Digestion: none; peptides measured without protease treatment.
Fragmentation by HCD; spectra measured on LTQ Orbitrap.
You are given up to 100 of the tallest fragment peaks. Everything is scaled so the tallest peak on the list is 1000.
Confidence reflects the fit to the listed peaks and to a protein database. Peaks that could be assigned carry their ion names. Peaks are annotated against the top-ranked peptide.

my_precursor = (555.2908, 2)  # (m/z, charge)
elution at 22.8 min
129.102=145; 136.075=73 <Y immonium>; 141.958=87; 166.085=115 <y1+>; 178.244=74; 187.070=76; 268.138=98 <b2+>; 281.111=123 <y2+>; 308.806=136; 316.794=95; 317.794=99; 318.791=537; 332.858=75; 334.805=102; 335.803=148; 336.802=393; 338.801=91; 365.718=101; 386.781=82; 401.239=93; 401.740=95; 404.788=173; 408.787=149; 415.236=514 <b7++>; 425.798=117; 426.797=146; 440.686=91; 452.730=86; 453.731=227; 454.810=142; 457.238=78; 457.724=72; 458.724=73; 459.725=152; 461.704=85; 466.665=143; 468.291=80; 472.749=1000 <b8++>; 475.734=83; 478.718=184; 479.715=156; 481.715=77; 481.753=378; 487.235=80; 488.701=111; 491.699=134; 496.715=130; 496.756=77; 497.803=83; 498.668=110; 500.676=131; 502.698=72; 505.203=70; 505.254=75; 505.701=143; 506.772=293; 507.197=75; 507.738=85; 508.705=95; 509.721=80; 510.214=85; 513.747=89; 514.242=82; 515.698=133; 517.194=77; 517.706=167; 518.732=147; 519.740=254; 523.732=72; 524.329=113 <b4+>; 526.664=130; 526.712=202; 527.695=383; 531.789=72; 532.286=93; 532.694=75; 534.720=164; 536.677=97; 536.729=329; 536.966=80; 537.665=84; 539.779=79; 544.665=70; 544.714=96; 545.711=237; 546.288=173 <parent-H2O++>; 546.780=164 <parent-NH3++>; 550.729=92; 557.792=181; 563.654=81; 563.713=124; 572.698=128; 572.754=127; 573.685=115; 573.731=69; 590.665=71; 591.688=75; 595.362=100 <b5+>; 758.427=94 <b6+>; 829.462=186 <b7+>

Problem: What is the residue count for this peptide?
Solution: 9 amino acid residues.

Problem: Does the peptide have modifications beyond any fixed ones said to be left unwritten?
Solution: Yes, namely cyclisation to pyroglutamate on the N-terminus.

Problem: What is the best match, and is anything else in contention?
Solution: {"[Gln->pyro-Glu]-QRKKAYADF": 0.99}

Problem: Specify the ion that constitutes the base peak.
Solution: m/z 472.749 = b8++; the first 8 residues (QRKKAYAD), charge 2+.

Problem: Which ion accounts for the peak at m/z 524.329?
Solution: m/z 524.329 is labelled b4+, which refers to the first 4 residues (QRKK), charge 1+.

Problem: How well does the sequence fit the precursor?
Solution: The m/z should be 555.2905 in theory, so the error is +0.5 ppm.